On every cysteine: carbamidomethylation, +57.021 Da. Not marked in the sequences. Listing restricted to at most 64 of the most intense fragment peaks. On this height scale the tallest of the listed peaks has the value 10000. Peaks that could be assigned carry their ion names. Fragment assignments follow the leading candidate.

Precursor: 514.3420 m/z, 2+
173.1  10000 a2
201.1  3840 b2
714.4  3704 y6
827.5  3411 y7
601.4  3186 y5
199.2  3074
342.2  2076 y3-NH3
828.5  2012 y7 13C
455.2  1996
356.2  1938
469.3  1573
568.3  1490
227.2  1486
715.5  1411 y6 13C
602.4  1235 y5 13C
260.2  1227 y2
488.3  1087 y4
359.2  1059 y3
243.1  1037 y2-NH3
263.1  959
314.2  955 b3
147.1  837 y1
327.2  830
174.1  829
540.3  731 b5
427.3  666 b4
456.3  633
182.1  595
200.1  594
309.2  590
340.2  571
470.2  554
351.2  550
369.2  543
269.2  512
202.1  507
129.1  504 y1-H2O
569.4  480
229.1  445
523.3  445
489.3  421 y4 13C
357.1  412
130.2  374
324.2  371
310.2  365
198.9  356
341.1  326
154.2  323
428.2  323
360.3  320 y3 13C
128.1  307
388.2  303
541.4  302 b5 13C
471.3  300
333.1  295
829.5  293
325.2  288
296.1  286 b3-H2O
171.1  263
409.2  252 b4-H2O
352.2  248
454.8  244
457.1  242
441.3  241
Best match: SLLLLEVIK (prob. 99%)
Modified residues: none
Calculated monoisotopic mass: 1026.6689 Da
Precursor mass error: +0.5 ppm
Backbone bonds with an ion: 7 of 8
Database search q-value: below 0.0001
Protein match: Uncharacterized protein (Tery_4623, Q10VX9)
Location: 84-92
Neutral mass: 1026.669 Da
Stretches of unproven order: S1-L2

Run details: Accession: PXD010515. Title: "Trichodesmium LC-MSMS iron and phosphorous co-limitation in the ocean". Taxon: Trichodesmium erythraeum IMS101. Sample details: strain: IMS101. Digestion was done with trypsin. The data come from Orbitrap Fusion. Expect fragment mass errors of up to 0.5 m/z.